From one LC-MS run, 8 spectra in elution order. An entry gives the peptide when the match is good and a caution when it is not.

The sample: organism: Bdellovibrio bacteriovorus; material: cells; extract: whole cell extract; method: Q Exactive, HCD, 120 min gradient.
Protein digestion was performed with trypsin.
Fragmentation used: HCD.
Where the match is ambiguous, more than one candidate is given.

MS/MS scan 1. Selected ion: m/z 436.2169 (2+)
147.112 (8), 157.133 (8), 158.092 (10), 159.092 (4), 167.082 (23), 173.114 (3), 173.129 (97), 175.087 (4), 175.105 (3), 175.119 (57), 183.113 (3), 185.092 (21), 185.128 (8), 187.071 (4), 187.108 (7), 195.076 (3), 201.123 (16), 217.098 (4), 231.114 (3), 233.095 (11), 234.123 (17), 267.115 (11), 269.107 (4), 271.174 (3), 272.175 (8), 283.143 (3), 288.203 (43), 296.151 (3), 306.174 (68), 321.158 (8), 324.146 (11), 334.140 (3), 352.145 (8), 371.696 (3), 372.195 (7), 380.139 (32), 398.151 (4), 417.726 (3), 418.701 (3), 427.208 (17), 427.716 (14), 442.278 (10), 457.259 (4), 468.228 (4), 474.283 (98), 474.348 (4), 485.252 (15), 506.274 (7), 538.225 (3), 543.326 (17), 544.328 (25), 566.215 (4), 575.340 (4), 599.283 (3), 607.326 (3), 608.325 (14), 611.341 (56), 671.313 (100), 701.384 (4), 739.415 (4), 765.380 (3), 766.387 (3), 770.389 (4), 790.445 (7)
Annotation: 175.119 is y1+ +R, 485.252 is y3+ +FY, 671.313 is y5+ +GE, 770.389 is y6+ +V, 201.123 is b2+ +TV, 158.092 is y1-NH3+, 321.158 is y2-NH3+, 468.228 is y3-NH3+, 183.113 is b2-H2O+, 173.129 is a2+, 427.208 is parent-H2O++, 334.140 is GEF internal
ID: TVGEFYR - very likely, 90%
Molecular formula: C40H58N10O12 | Precursor mass error: -5.0 ppm | Explained intensity: 35% | Organism: Bdellovibrio bacteriovorus | Specificity: one end was not made by the enzyme

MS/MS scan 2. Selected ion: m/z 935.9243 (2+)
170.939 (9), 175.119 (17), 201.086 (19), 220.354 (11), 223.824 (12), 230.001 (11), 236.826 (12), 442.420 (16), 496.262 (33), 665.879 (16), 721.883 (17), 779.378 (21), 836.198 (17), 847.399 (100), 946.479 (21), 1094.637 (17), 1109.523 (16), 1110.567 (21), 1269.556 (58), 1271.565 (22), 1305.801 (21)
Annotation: 175.119 is y1+ +R, 496.262 is y4+ +PSH, 847.399 is y7+ +STY, 946.479 is y8+ +V, 1109.523 is y9+ +Y, 1269.556 is y10+ +C[+57.0215], 201.086 is b2+ +AE
ID: AEITGEC[+57.0215]YVSTYPSHR isolated at M+1 - very likely, 90%
Molecular formula: C80H120N22O28S | Explained intensity: 54% | Organism: Bdellovibrio bacteriovorus

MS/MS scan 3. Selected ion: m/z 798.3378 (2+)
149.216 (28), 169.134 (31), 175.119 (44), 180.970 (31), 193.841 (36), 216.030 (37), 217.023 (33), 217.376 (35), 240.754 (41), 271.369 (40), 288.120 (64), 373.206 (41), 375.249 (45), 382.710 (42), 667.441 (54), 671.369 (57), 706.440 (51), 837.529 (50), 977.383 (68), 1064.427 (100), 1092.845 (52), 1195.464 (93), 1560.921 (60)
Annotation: 175.119 is y1+ +R, 977.383 is y8+, 1064.427 is y9+ +S, 1195.464 is y10+ +M, 288.120 is b3+ +ATD
ID: ATDLMSDC[+57.0215]PSEVN[+0.9840]R - very likely, 85%
Molecular formula: C62H102N18O27S2 | Precursor mass error: +0.5 ppm | Explained intensity: 33% | Organism: Bdellovibrio bacteriovorus

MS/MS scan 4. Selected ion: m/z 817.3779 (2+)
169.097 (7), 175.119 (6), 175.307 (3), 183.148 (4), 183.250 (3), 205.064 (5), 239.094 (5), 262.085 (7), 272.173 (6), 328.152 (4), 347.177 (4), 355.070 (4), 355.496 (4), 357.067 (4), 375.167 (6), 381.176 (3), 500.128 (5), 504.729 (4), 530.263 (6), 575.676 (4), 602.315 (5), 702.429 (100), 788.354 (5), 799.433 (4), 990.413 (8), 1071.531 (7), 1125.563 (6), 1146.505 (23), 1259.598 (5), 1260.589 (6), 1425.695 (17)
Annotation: 175.119 is y1+ +R, 272.173 is y2+ +P, 788.354 is y7+, 990.413 is y9+ +SN[+0.9840], 1146.505 is y11+ +GV, 1259.598 is y12+ +L, 205.064 is b2+ +M[+15.9949]G, 262.085 is b3+ +G, 375.167 is b4+ +L, 347.177 is a4+
ID: M[+15.9949]GGLLGVSN[+0.9840]GSDQEPR - near certain, 98%
Molecular formula: C65H108N20O27S | Precursor mass error: -0.1 ppm | Explained intensity: 27% | Organism: Bdellovibrio bacteriovorus

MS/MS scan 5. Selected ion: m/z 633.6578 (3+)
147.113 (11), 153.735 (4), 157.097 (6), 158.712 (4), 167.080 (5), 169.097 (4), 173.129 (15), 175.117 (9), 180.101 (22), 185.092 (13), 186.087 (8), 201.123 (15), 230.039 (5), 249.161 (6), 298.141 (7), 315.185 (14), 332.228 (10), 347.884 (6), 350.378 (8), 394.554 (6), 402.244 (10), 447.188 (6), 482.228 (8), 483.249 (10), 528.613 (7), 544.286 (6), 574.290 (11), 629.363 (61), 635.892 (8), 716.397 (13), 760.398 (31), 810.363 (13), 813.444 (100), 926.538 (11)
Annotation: 147.113 is y1+ +K, 332.228 is y2+ +K[+57.0215], 629.363 is y5+ +PAE, 315.185 is y5++, 716.397 is y6+ +S, 813.444 is y7+ +P, 926.538 is y8+ +L, 447.188 is b4+, 810.363 is b7+ +VTY, 157.097 is PS-CO internal, 167.080 is PS-H2O internal, 169.097 is PA internal, 173.129 is VT-CO internal, 185.092 is PS internal, 201.123 is VT internal, 298.141 is PAE internal
ID: LM[+15.9949]DAVTYYLPSPAEK[+57.0215]K - likely, 75%

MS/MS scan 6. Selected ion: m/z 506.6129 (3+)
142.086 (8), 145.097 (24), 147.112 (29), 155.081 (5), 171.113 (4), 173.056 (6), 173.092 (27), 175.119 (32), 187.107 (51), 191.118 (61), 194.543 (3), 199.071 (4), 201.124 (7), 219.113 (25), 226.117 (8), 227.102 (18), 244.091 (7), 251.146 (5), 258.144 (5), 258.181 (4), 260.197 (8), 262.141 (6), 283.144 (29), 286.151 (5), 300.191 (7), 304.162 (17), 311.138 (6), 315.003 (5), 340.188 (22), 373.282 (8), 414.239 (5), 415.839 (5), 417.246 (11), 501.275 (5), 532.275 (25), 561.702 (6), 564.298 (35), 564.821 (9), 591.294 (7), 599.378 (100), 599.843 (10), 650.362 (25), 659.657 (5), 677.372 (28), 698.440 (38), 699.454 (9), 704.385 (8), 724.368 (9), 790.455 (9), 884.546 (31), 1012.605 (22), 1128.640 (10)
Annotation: 147.112 is y1+ +K, 260.197 is y2+ +L, 373.282 is y3+ +L, 599.378 is y5+ +PE, 300.191 is y5++, 698.440 is y6+ +V, 884.546 is y7+ +K[+58.0055], 1012.605 is y9+ +GA, 599.843 is y11++ +AD, 650.362 is y12++ +T, 219.113 is b2+ +FA, 677.372 is y13-NH3++, 191.118 is a2+, 145.097 is AT-CO internal, 155.081 is AT-H2O internal, 173.056 is DG internal, 173.092 is AT internal, 227.102 is PE internal, 244.091 is ADG internal, 258.144 is AK[+58.0055] internal, 340.188 is PEL internal
ID: FATADGAK[+58.0055]VPELLK - likely, 75%

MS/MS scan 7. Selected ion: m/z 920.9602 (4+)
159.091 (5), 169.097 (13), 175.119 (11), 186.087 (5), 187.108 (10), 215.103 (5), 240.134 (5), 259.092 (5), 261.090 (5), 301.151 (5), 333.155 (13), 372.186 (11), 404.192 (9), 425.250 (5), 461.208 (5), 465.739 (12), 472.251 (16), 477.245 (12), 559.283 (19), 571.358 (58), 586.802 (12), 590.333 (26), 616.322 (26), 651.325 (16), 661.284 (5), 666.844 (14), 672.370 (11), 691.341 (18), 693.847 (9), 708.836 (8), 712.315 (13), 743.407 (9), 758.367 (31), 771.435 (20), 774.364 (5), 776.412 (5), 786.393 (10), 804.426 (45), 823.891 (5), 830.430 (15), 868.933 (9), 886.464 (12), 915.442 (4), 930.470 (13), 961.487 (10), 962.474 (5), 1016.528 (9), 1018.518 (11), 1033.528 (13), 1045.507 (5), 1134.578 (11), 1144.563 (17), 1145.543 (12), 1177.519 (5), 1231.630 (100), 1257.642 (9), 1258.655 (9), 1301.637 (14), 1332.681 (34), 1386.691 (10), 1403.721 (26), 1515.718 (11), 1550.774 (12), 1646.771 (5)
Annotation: 571.358 is y5+, 771.435 is y7+ +AE, 886.464 is y8+ +D, 1033.528 is y9+ +F, 1134.578 is y10+ +T, 1231.630 is y11+ +P, 616.322 is y11++, 1332.681 is y12+ +T, 666.844 is y12++, 1403.721 is y13+ +A, 1550.774 is y14+ +F, 961.487 is y18++, 215.103 is b2+ +VD, 691.341 is b6+, 804.426 is b7+ +I, 1144.563 is b10+ +PEN, 1257.642 is b11+ +I, 1386.691 is b12+ +E, 693.847 is b12++, 758.367 is b13++ +E, 1646.771 is b14+ +M, 823.891 is b14++, 559.283 is y10-NH3++, 915.442 is b16-NH3++, 187.108 is a2+, 169.097 is PA internal, 186.087 is NA internal, 240.134 is PAA internal, 259.092 is EE internal, 261.090 is EM internal, 301.151 is SVN internal, 333.155 is NAF internal, 372.186 is SVNA internal, 404.192 is NAFA internal, 425.250 is PAAK[+57.0215] internal, 461.208 is EMLS internal, 477.245 is PELH internal, 590.333 is PELHI internal, 661.284 is PTFDAE internal, 712.315 is PENIEE internal, 1258.655 is b11+ isotope
ID: VDPELHIPENIEEMLSVNAFATPTFDAEPAAK[+57.0215]K - toss-up, 45%; VDPELHIPENIEEMLSVNAFATPTFDAEPAAKK[+57.0215] - long shot, 25%

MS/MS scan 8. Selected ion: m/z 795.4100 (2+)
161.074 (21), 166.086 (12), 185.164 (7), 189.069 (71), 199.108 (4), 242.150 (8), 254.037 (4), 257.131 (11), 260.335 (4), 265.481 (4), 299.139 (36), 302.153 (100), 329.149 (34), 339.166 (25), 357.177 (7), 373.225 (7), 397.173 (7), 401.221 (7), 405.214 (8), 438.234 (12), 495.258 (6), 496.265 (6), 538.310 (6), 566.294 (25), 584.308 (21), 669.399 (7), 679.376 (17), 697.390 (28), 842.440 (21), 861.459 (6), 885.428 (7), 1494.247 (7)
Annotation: 166.086 is y1+ +F, 329.149 is y2+ +Y, 189.069 is b2+ +GM, 302.153 is b3+ +L, 401.221 is b4+ +V, 161.074 is a2+, 373.225 is a4+, 199.108 is PT internal, 242.150 is GAL internal, 357.177 is PTGT internal, 405.214 is GALY internal
ID: GMLVPTGTVGALYYF isolated at M+1 - likely, 80%